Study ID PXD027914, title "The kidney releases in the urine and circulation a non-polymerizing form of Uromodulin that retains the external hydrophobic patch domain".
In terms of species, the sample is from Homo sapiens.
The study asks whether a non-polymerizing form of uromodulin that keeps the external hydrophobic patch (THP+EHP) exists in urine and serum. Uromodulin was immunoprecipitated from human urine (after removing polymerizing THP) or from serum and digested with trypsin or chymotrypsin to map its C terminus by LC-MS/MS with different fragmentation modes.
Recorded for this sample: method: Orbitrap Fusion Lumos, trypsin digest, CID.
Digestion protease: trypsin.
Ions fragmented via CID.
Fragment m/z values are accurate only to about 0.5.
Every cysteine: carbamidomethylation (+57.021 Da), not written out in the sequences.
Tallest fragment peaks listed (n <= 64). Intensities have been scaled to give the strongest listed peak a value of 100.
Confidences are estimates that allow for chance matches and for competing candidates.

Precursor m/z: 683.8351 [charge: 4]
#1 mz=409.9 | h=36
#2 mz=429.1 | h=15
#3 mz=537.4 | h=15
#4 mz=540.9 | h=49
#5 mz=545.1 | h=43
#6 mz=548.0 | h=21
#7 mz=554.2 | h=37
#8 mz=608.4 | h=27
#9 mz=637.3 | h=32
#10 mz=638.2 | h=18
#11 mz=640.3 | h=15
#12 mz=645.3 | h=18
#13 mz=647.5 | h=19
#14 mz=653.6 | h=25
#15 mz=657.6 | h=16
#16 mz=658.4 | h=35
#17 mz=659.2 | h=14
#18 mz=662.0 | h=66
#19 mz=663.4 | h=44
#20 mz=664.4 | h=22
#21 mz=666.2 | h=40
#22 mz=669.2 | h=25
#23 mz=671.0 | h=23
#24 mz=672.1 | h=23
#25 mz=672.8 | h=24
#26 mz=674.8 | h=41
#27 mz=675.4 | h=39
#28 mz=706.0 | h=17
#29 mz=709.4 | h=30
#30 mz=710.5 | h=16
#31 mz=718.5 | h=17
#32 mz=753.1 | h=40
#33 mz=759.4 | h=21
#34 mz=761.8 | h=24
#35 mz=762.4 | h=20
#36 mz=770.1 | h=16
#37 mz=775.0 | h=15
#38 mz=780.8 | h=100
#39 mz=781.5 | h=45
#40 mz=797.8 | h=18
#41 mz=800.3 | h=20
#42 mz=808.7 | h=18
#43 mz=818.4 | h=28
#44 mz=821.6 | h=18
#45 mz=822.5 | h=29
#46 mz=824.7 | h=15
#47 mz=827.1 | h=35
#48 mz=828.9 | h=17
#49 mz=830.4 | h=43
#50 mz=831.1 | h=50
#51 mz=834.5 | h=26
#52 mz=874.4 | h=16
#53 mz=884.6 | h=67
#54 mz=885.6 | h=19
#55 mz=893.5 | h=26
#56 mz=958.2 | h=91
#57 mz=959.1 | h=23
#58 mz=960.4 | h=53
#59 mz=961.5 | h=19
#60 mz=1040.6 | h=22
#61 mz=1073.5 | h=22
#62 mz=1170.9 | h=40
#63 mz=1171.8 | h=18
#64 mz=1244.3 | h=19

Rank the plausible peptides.
RLYFTHFDLELSHLCEYDFVK
Conf.: 99%

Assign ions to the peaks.
b6^2 at 409.9, y8^2 at 537.4, b8^2 at 540.9, b13^3 at 554.2, b15^3 at 645.3, b10^2 at 662.0, b5-H2O at 663.4, y11^2 at 706.0, b11^2 or y17^3 at 718.5, b18^3 at 780.8, y6 at 800.3, b6 at 818.4, y13^2 at 827.1, b13^2 at 830.4, y14^2 at 884.6, y15^2 at 958.2, y7 at 960.4, y7+i at 961.5, y8 at 1073.5, b18^2 at 1170.9, b19^2 at 1244.3

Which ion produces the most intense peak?
The peak at m/z 780.8 comes from b18^3, that is, the first 18 residues (RLYFTHFDLELSHLCEYD), charge 3+.